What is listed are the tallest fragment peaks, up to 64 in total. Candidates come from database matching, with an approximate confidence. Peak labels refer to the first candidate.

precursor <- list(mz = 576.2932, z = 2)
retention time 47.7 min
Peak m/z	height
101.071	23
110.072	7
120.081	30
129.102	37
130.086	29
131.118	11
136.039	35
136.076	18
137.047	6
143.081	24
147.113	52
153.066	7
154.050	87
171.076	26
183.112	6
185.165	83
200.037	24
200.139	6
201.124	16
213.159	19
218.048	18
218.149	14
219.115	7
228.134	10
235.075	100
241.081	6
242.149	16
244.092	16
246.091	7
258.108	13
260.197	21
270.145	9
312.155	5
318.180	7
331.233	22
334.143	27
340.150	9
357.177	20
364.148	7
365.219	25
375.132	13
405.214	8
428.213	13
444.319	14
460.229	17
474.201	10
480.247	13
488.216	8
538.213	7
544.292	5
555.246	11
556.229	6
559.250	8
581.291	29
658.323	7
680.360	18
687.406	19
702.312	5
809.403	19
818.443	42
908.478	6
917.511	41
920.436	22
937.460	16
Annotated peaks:
- 147.113: y1 +K
- 260.197: y2 +L
- 331.233: y3 +A
- 444.319: y4 +L
- 687.406: y6 +NE
- 818.443: y7 +M
- 917.511: y8 +V
- 235.075: b2 +SM[+15.9949]
- 334.143: b3 +V
- 129.102: y1-H2O
- 130.086: y1-NH3
- 171.076: b2-CH4SO
- 270.145: b3-CH4SO
- 544.292: p-CH4SO++
- 357.177: int. NEL
- 375.132: int. MNE
- 428.213: int. NELA
- 474.201: int. VMNE
- 488.216: int. MNEL
Best match: SM[+15.9949]VMNELALK (prob. 99%)
Calculated monoisotopic mass: 1150.5726 Da
Precursor mass error: -0.7 ppm
Share of listed intensity explained: 40%
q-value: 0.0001
Protein: Anastral spindle 2, isoform A (ana2, Q9XZ31)
Residues: 318-327
Taxon: Drosophila melanogaster

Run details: The sample was prepared from Drosophila melanogaster. Enzyme: trypsin. Peptides were fragmented with HCD and the spectra were recorded on Q Exactive.